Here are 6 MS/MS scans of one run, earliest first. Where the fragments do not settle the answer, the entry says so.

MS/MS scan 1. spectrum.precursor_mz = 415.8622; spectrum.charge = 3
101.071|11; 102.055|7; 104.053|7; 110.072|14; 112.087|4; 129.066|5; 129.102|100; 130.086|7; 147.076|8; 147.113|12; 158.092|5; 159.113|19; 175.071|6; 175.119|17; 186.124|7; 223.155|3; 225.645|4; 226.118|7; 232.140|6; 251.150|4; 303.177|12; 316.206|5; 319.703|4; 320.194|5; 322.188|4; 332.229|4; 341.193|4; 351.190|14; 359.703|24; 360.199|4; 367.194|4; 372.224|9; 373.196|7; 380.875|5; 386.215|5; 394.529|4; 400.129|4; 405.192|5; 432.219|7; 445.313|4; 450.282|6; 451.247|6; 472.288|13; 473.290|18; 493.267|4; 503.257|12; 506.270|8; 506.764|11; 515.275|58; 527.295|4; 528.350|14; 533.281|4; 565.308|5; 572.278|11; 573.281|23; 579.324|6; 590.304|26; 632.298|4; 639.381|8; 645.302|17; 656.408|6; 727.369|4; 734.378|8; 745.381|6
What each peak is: y1 147.11 | y3 450.28 | y3++ 225.65 | y4 565.31 | b3 405.19 | y1-H2O 129.10 | y1-NH3 130.09 | b3-CH4SO 341.19 | prec-CH4SO+++ 394.53 | immonium E 102.06 | immonium M 104.05 | immonium R-NH3 112.09
Best candidate: RTM[+15.9949]M[+15.9949]EDFRK - 0.40

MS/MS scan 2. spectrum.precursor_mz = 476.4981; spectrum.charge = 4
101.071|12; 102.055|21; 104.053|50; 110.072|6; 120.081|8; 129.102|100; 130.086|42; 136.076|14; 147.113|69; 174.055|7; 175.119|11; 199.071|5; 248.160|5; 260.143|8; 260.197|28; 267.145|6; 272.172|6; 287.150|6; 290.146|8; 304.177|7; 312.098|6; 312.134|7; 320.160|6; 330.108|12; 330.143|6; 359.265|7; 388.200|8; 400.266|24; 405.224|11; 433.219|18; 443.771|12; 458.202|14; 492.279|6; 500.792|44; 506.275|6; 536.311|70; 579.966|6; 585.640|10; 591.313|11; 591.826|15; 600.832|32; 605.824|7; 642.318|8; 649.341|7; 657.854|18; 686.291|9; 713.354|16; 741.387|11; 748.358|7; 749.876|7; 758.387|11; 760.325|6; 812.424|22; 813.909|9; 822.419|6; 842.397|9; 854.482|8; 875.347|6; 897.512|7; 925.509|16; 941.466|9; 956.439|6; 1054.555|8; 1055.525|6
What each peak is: y1 147.11 | y2 260.20 | y3 359.27 | y7++ 443.77 | y8++ 500.79 | y9++ 536.31 | y10++ 600.83 | y11++ 657.85 | y13++ 758.39 | y14++ 822.42 | y15+++ 591.31 | b2 260.14 | b3 388.20 | y1-H2O 129.10 | y1-NH3 130.09 | y8-NH3++ 492.28 | y10-H2O++ 591.83 | y11-NH3++ 649.34 | y13-NH3++ 749.88 | y14-NH3++ 813.91 | b4-NH3 458.20 | b6-NH3 686.29 | int QSN 330.14 | immonium Q 101.07 | immonium E 102.06 | immonium M 104.05
Best candidate: MKQSNNEANLREEVLK - 0.99
PTMs: none; Intensity explained: 64%

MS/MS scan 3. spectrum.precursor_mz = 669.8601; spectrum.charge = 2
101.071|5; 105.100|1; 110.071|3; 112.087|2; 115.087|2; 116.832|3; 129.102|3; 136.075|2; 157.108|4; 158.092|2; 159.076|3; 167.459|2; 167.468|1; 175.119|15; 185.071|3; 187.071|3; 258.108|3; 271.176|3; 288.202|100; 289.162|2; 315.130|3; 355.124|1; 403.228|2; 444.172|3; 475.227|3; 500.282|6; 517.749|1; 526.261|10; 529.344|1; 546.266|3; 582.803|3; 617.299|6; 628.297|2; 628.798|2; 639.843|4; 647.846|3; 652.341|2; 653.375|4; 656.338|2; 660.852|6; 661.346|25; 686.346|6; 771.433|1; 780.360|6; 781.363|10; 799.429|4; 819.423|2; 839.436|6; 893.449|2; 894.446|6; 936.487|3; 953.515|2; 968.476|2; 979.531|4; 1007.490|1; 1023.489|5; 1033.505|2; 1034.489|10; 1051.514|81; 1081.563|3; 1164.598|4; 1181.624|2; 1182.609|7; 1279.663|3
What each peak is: y1 175.12 | y2 288.20 | y3 403.23 | y5 653.38 | y7 839.44 | y8 968.48 | y9 1081.56 | y10 1182.61 | b4 500.28 | b6 686.35 | b7 799.43 | b8 936.49 | b9 1051.51 | b9++ 526.26 | b10 1164.60 | b10++ 582.80 | y1-H2O 157.11 | y1-NH3 158.09 | y2-NH3 271.18 | b9-H2O 1033.51 | b9-NH3 1034.49 | b9-NH3++ 517.75 | a7 771.43 | prec-H2O++ 660.85 | prec-NH3++ 661.35 | immonium H 110.07 | immonium R-NH3 112.09
Best candidate: RTLEGELHDLR - 0.99
PTMs: none; Intensity explained: 74%
Probable second peptide in the scan: DAQELYAAGENR/2 at m/z 668.81, with b2 187.07 | y2 289.16 | b3 315.13 | b4 444.17 | y4 475.23 | y5 546.27 | y6 617.30 | y7 780.36 | y8 893.45

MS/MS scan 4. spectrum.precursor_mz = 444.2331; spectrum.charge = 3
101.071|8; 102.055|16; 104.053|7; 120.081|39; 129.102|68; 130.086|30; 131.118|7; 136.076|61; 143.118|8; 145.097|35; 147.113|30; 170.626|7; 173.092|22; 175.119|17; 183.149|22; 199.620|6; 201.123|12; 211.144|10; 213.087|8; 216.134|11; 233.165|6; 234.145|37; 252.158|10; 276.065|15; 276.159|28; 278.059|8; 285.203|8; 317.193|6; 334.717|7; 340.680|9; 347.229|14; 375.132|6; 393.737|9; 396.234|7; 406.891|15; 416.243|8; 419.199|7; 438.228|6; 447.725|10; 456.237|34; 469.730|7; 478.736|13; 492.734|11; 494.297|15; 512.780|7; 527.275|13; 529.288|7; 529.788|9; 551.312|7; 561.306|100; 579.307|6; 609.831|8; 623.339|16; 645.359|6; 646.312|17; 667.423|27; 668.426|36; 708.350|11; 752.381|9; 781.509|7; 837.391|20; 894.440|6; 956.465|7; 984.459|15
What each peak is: y1 147.11 | y2 234.15 | y3 347.23 | y4 494.30 | y5 623.34 | y6 752.38 | b2 285.20 | b3 416.24 | b4 579.31 | b5 708.35 | b6 837.39 | b6++ 419.20 | b7 984.46 | b7++ 492.73 | y1-H2O 129.10 | y1-NH3 130.09 | y2-H2O 216.13 | b3-H2O++ 199.62 | a4 551.31 | a7 956.47 | prec-H2O+++ 438.23 | int LS 201.12 | immonium E 102.06 | immonium M 104.05 | immonium F 120.08 | immonium Y 136.08
Best candidate: RKMYEEFLSK - 0.99
PTMs: none; Intensity explained: 46%

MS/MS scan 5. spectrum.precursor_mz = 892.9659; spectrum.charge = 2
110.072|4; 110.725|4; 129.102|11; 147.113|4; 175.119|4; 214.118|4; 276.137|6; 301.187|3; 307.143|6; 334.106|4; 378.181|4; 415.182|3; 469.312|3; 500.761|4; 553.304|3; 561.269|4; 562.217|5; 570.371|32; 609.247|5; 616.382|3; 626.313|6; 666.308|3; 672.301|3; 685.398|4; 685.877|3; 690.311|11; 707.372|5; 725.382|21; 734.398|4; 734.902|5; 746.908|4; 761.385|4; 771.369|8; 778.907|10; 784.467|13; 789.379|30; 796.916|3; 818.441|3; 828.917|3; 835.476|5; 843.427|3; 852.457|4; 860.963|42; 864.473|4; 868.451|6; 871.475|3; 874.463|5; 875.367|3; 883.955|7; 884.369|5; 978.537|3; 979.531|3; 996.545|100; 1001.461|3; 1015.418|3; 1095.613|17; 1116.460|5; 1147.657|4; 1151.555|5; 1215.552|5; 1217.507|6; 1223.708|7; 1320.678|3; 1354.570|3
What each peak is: y1 147.11 | y3 301.19 | y5 570.37 | y6 685.40 | y7 784.47 | y9 996.55 | y10 1095.61 | y11 1223.71 | y12++ 685.88 | y14++ 778.91 | y15++ 843.43 | b4 415.18 | b5 562.22 | b6 690.31 | b7 789.38 | b9 1001.46 | b11 1215.55 | y1-H2O 129.10 | y9-H2O 978.54 | y14-CH4SO++ 746.91 | b6-CH4SO 626.31 | b6-H2O 672.30 | b7-CH4SO 725.38 | b7-H2O 771.37 | b11-CH4SO 1151.56 | a7 761.39 | prec-CH4SO++ 860.96 | prec-H2O++ 883.96 | int M[+15.9949]K 276.14 | int GEM[+15.9949] 334.11
Best candidate: VEGEM[+15.9949]KVPDVDIRGPK - 0.99
PTMs: oxidation on M5; Intensity explained: 74%

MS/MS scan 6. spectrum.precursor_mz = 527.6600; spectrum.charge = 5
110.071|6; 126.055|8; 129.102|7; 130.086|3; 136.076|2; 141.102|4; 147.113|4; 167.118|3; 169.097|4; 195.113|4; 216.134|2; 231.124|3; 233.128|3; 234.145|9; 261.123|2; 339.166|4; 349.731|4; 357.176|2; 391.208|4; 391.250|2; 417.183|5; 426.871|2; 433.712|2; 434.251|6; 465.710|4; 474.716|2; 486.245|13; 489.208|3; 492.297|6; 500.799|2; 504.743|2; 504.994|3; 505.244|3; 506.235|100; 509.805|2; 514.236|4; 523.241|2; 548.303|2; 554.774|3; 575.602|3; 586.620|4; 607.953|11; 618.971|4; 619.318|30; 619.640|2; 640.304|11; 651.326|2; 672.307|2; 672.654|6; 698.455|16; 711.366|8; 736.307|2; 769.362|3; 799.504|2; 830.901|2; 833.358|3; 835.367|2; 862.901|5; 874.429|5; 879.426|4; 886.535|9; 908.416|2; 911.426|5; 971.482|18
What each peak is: y1 147.11 | y2 234.15 | y5 548.30 | y6 711.37 | y7 874.43 | y8 971.48 | y8++ 486.25 | y9++ 554.77 | y14++ 862.90 | y14+++ 575.60 | y15++ 911.43 | y15+++ 607.95 | y16+++ 640.30 | y17+++ 672.65 | b3 391.21 | b4 506.24 | b5 619.32 | y1-H2O 129.10 | y1-NH3 130.09 | y2-H2O 216.13 | y14-CH4SO++ 830.90 | y15-CH4SO++ 879.43 | b4-NH3 489.21 | int PP-CO 167.12 | int PP 195.11 | int PY-CO 233.13 | int PY 261.12 | immonium H 110.07 | immonium Y 136.08
Best candidate: RSFDIPPPPM[+15.9949]DEKHPYYNSISK - 0.99
PTMs: oxidation on M10; Intensity explained: 69%
Probable second peptide in the scan: APSTPLLTVR/2 at m/z 527.82, with b2 169.10 | b4 357.18 | y6 698.46 | y7 799.50 | y8 886.54

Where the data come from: Origin (species): Homo sapiens. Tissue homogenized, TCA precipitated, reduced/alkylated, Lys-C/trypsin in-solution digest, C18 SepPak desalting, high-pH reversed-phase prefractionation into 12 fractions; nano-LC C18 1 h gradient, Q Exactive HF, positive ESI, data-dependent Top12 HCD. The sample: material: right atrium biopsy; clinical group: mitral valve regurgitation; fraction: 9. The peptides come from proteins digested with trypsin. Note that fragmentation was by HCD.